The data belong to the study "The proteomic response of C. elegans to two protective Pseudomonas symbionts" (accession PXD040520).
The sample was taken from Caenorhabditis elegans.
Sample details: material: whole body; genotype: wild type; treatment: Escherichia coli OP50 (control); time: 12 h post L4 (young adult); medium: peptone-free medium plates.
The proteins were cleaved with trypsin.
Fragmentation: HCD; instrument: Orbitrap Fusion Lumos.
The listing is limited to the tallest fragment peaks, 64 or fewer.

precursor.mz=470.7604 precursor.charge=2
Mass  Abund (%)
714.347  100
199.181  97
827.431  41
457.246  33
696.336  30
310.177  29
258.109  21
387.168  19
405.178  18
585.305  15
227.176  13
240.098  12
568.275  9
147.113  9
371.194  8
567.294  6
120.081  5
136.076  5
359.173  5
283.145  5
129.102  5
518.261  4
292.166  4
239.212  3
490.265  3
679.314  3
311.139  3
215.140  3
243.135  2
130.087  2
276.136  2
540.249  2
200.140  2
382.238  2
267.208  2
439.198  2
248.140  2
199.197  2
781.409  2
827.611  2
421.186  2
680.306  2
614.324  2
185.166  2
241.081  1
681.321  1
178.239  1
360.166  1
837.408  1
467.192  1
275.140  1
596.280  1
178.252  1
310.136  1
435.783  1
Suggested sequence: LIEQFYK
Confidence: high
Mods: none | Molecular formula: C46H69N9O12 | Calculated mass: 939.5066 Da | Precursor mass error: -0.3 ppm | Cleavages seen: 6 of 6 | Protein: Vitellogenin-4 (vit-4, P18947) | Species: Caenorhabditis elegans | Observed mass: 939.506 Da | Order not fixed by the main ion series: none
Peak assignments:
- y1, 147.113
- y2, 310.177
- y3, 457.246
- y4, 585.305
- y5, 714.347
- y6, 827.431
- b2, 227.176
- y1-H2O, 129.102
- y1-NH3, 130.087
- y2-H2O, 292.166
- y4-H2O, 567.294
- y4-NH3, 568.275
- y5-H2O, 696.336
- b5-NH3, 614.324
- a2, 199.181
- int(IE-CO), 215.140
- int(EQ-H2O), 240.098
- int(IE), 243.135
- int(QF-CO), 248.140
- int(EQ), 258.109
- int(QF), 276.136
- int(FY-CO), 283.145
- int(FY), 311.139
- int(IEQ), 371.194
- int(EQF-H2O), 387.168
- int(EQF), 405.178
- int(QFY), 439.198
- int(IEQF), 518.261
- imm(F), 120.081
- imm(Y), 136.076